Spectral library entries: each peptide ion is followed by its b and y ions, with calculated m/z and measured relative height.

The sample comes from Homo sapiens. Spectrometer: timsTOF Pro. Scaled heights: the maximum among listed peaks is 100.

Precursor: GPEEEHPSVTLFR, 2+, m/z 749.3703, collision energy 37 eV
284.124 60 b3
322.187 30 y2
413.167 33 b4
435.271 46 y3
542.209 38 b5
635.388 58 y5
679.268 86 b6
722.420 55 y6
819.472 100 y7
863.353 31 b8
956.531 31 y8
962.421 43 b9
1063.469 12 b10
1085.574 49 y9
1323.622 22 b12

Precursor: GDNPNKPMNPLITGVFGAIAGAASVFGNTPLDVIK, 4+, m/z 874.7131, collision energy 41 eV
260.197 62 y2
533.243 100 b10^2
552.308 51 y10^2
684.429 59 y6
723.342 52 b7
774.896 60 b15^2
785.477 49 y7
848.430 39 b16^2
899.520 30 y8
956.541 36 y9
968.425 44 b9
1068.549 52 b22^2
1103.609 39 y10
1202.678 27 y11
1360.747 15 y13

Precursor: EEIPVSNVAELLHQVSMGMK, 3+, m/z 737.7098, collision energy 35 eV
259.092 40 b2
372.177 100 b3
459.220 70 y8^2
652.316 28 y6
672.344 55 y12^2
721.878 41 y13^2
778.900 50 y14^2
780.374 50 y7
822.416 42 y15^2
871.950 47 y16^2
917.433 30 y8
920.476 88 y17^2
1030.517 39 y9
1343.681 24 y12

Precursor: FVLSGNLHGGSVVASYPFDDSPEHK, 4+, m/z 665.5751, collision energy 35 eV
247.144 57 b2
360.228 49 b3
447.260 30 b4
510.267 34 y4
535.275 38 b11^2
536.241 56 y9^2
597.299 51 y5
617.772 37 y10^2
634.343 48 b13^2
712.326 29 y6
713.378 21 b15^2
827.353 23 y7
843.436 45 b17^2
868.468 14 b8
925.489 33 b9
964.942 22 y18^2
974.421 33 y8
1071.474 100 y9
1168.611 26 b12
1234.537 25 y10
1321.570 27 y11
1338.716 23 b14

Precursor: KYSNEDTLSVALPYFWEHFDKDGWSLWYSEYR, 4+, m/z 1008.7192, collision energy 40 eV
379.198 36 b3
476.225 51 b8^2
519.741 46 b9^2
554.257 51 y4
604.793 39 b11^2
717.320 27 y5
903.400 33 y6
951.442 4 b8
1016.484 37 y7
1038.474 23 b9
1137.542 9 b10
1152.511 21 y17^2
1208.579 35 b11
1356.103 100 y20^2
1412.645 53 y21^2
1448.164 43 y22^2

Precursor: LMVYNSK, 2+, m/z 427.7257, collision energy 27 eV
234.145 9 y2
344.200 100 b3
511.251 96 y4
610.320 87 y5
741.360 91 y6

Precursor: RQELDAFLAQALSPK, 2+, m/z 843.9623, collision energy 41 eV
642.321 100 b5
643.377 98 y6
714.414 64 y7
860.426 62 b7
973.510 90 b8
1356.727 46 b12
1443.759 42 b13

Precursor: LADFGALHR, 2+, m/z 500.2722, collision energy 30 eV
312.178 72 y2
425.262 36 y3
496.299 21 y4
553.320 54 y5
700.389 46 y6
815.416 100 y7
825.425 11 b8
886.453 74 y8

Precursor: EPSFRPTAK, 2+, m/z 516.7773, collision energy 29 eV
319.198 70 y3
572.352 72 y5
617.304 51 b5
719.420 84 y6
806.452 100 y7
886.442 59 b8